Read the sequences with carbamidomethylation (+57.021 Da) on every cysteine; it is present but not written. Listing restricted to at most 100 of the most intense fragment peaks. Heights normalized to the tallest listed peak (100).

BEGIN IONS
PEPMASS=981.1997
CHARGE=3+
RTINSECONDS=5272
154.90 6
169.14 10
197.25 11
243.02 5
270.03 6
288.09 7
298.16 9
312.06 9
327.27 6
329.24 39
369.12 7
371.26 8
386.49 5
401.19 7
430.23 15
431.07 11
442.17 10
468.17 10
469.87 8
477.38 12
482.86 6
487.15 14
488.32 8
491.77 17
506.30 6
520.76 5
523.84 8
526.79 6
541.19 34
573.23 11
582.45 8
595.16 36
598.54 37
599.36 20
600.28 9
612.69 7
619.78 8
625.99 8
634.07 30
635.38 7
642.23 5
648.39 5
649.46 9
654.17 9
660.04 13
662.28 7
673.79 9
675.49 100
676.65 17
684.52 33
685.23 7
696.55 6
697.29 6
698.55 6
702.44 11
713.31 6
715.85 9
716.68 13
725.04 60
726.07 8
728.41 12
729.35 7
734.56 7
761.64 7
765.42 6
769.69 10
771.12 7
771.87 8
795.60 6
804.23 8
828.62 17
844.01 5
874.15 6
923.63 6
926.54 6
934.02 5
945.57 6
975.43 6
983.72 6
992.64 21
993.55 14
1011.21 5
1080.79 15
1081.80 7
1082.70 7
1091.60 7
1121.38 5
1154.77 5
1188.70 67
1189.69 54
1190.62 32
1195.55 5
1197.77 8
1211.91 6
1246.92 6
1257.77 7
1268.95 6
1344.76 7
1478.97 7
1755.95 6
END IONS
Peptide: ILTRPDVSVVDATVMGVPVTYQLGTPGR
Estimated confidence: 0.99
Chemical formula: C130H217N35O40S
Mass error: +1.0 ppm
Bonds covered: 15 of 27
Protein: UDP-N-acetylmuramoyl-tripeptide--D-alanyl-D-alanine ligase (murF, A0AAX3WEB3)
Measured neutral mass: 2940.577 Da
Annotated peaks: y3 329.24 | y4 430.23 | y7 728.41 | y9 992.64 | y10 1091.60 | y11 1188.70 | y11^2 595.16 | y13 1344.76 | y17^2 874.15 | b6 696.55 | b7 795.60 | b8^2 442.17 | b9^2 491.77 | b10 1080.79 | b10^2 541.19 | b11^2 598.54 | b12^2 634.07 | b13^2 684.52 | y6-H2O 582.45 | b14-H2O^2 725.04 | y7+i 729.35 | y9+i 993.55 | b10+i 1081.80 | y11+i 1189.69

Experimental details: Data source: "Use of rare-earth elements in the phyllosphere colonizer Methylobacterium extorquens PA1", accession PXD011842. The sample is from Methylorubrum extorquens PA1. Protein cleavage by trypsin. Precursors were fragmented using HCD; instrument: Orbitrap Fusion. Fragment tolerance: 0.5 m/z.